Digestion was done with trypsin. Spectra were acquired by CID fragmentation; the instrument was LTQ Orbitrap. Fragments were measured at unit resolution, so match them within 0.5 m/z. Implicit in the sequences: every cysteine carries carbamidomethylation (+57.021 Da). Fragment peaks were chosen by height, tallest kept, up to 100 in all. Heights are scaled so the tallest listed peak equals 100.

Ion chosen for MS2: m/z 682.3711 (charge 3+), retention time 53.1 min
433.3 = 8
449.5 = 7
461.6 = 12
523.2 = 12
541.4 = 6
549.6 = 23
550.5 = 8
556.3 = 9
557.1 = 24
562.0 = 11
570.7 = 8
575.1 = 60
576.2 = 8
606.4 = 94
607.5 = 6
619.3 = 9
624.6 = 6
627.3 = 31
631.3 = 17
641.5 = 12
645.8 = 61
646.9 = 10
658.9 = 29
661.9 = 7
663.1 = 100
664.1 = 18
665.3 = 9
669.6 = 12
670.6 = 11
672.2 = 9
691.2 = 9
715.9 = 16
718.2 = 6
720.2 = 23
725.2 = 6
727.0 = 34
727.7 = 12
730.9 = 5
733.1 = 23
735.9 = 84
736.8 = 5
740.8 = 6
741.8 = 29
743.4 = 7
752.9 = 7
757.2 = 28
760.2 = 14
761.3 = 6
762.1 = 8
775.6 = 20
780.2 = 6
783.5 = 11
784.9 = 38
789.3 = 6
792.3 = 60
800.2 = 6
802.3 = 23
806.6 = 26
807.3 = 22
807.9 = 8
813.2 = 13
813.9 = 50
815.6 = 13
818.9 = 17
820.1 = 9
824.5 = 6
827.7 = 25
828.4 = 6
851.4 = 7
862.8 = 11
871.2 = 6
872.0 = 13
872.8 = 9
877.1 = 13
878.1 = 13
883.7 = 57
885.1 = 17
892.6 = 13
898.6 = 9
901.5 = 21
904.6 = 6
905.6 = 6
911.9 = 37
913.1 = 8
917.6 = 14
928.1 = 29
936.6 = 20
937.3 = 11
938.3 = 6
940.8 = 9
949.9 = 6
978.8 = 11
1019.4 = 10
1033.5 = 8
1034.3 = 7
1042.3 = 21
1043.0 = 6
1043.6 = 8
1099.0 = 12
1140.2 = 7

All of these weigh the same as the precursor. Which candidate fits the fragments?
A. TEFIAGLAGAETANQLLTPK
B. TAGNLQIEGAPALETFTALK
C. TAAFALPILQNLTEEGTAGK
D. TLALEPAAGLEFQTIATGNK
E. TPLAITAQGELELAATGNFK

The peptide is TAAFALPILQNLTEEGTAGK (C). Series b and y, matched ions: 3 for A, 5 for B, 14 for C, 2 for D and 2 for E.

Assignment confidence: firm, 99%
Matched peaks: y5 433.3 | b12²⁺ 627.3 | b7 672.2 | y7 691.2 | y14²⁺ 735.9 | y8 792.3 | b15²⁺ 807.3 | b9 898.6 | y17²⁺ 901.5 | y18²⁺ 937.3 | y10 1019.4